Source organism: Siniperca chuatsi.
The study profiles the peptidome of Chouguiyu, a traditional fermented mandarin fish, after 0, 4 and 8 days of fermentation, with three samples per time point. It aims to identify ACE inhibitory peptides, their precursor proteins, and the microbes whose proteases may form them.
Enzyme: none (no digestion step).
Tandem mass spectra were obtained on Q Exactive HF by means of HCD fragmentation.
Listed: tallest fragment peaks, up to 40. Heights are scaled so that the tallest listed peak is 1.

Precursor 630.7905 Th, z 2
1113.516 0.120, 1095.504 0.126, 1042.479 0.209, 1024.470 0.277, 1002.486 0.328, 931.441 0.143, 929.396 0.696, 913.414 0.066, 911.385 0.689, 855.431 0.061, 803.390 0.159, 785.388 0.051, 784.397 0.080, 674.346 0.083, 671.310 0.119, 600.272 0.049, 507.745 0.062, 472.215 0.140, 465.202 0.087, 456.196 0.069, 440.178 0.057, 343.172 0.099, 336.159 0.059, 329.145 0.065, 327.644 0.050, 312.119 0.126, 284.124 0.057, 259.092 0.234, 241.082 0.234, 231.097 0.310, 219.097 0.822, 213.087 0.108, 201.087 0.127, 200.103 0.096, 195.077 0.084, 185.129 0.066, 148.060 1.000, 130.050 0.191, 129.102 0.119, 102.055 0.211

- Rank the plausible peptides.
  - EEAQERADIAE - 0.99

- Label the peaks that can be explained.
  102.055 [a1] | 130.050 [y1-H2O] | 148.060 [y1] | 185.129 [int. IA] | 200.103 [int. AQ] | 201.087 [y2-H2O] | 219.097 [y2] | 231.097 [a2] | 241.082 [b2-H2O] | 259.092 [b2] | 312.119 [b3-H2O] | 329.145 [int. EAQ] | 343.172 [int. RAD] | 440.178 [b4-H2O] | 456.196 [b8-H2O++] | 465.202 [b8++] | 472.215 [int. ERAD] | 674.346 [y6] | 803.390 [y7] | 911.385 [b8-H2O] | 929.396 [b8] | 931.441 [y8] | 1002.486 [y9] | 1024.470 [b9-H2O] | 1042.479 [b9] | 1095.504 [b10-H2O] | 1113.516 [b10]

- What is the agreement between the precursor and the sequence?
  The m/z calculates to 630.7888, so the error is +2.8 ppm.

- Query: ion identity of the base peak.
  m/z: 148.060 | Ion: y1 | Description: the last residue (E), charge 1+

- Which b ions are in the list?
  b2, b8, b9 and b10.